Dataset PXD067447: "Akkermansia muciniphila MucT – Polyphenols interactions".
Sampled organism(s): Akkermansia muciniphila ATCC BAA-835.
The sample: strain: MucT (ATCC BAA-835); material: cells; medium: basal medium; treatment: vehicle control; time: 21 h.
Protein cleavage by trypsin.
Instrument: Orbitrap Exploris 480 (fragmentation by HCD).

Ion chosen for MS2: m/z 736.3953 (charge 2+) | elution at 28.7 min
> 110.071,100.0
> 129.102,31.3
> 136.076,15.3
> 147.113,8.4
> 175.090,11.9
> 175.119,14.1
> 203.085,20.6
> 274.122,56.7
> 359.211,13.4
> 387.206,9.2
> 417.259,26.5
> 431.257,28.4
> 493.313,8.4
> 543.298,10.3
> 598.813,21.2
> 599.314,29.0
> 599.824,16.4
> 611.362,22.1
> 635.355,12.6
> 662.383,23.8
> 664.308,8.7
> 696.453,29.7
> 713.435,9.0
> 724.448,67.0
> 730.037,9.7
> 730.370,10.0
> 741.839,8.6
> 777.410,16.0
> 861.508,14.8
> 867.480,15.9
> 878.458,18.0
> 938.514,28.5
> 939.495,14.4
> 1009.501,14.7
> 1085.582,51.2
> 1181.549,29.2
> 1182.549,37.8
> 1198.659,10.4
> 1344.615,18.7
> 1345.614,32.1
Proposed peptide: MAAIFAMKDAFKK
Estimated probability: 99%
Mods: none
Theoretical neutral mass: 1470.7727 Da
Error: +2.3 ppm
Bonds covered: 7 of 12
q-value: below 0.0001
Source protein: Elongation factor G (fusA, B2UMU2)
Protein positions: 606-618
Stretches of unproven order: M1-A2, M7-D9, A10-K12
Matched peaks: 129.10 y(1)-18, 147.11 y(1), 175.09 a(2), 203.09 b(2), 274.12 b(3), 359.21 a(4), 387.21 b(4), 493.31 y(4), 543.30 y(9)(2+), 635.36 y(11)(2+), 867.48 y(7), 938.51 y(8), 1085.58 y(9), 1198.66 y(10)
Probable second peptide in the scan: NRLINLHYGDMTDSSSLIR (3+), giving 175.12 y(1), 611.36 b(5), 662.38 y(6), 724.45 b(6), 777.41 y(7), 861.51 b(7), 878.46 y(8), 1009.50 y(9), 1181.55 y(11), 1344.62 y(12)